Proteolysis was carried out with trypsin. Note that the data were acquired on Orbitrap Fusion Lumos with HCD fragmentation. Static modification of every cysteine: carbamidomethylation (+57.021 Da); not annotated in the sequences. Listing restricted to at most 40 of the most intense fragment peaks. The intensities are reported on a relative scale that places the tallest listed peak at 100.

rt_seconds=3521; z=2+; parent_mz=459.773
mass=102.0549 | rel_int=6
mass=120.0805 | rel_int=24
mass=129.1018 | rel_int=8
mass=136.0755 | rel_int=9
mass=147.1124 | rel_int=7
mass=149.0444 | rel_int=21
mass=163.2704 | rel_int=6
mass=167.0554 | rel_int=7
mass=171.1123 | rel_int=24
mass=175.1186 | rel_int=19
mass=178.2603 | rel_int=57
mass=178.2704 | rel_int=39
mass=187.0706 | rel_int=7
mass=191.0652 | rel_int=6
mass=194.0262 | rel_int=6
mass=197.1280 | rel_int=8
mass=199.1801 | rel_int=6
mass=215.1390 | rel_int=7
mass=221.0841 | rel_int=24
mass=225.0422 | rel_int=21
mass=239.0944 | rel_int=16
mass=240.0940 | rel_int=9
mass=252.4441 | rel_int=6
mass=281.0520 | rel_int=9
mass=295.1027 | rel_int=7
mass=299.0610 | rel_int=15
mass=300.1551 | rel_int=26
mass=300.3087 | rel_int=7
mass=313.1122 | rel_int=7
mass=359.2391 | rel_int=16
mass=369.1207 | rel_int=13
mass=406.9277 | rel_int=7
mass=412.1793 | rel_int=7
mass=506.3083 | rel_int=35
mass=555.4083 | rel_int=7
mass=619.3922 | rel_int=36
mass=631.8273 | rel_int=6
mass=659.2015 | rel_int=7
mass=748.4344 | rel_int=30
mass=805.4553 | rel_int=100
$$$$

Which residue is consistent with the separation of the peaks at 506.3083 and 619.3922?
Gap of 113.0839 observed, consistent with residue mass 113.0841 for leucine or isoleucine (L/I).

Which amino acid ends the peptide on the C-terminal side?
It is arginine (R).

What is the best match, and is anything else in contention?
* IGELFALR | 99%

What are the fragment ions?
ion	m/z
y7	805.4553
y5	619.3922
y4	506.3083
y6	748.4344
b3	300.1551
b2	171.1123
Imm-F	120.0805
y1	175.1186
y3	359.2391
GE internal	187.0706
Imm-E	102.0549

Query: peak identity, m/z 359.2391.
The ion y3 gives the peak at m/z 359.2391; it corresponds to the last 3 residues (ALR), charge 1+.